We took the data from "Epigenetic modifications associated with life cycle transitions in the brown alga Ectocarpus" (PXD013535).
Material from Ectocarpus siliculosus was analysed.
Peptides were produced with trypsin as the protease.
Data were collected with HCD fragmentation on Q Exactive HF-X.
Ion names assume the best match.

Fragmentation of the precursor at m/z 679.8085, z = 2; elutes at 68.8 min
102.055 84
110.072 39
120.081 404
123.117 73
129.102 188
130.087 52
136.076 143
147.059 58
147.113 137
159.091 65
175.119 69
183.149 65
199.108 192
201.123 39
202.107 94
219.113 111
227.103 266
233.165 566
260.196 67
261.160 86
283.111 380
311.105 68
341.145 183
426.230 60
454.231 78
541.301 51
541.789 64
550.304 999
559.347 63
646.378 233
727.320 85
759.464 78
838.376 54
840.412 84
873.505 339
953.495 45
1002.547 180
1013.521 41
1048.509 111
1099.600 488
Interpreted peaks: nothing assigned
Best match: no confident match
Neutral mass: 1357.602 Da